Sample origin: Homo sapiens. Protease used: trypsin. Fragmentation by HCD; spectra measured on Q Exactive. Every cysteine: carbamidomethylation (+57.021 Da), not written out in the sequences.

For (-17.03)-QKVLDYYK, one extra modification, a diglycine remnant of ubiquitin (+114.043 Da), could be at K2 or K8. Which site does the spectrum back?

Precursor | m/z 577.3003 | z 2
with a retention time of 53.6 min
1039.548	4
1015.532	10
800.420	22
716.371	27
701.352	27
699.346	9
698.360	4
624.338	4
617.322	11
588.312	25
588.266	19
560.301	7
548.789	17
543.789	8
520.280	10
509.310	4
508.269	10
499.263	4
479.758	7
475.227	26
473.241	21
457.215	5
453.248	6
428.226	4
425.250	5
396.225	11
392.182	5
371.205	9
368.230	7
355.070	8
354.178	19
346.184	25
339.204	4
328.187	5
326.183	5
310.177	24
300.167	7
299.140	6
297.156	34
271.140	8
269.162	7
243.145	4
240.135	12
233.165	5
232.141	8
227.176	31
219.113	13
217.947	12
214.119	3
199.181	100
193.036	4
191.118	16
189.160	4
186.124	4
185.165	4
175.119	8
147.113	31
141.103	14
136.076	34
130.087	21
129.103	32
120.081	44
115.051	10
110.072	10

Supporting ion data: y1 at 147.113, y2 at 310.177 and y5 at 701.352. Fit: K2, not K8. (-17.03)-QK(+114.04)VLDYYK, modified at K2.

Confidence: firm
Matched peaks: y1 at 147.113; y2 at 310.177; y3 at 473.241; y4 at 588.266; y5 at 701.352; y6 at 800.420; b2 at 354.178; b3 at 453.248; y1-H2O at 129.103; y1-NH3 at 130.087; a2 at 326.183; a3 at 425.250; VLD internal at 328.187; LDY internal at 392.182; Imm-Y at 136.076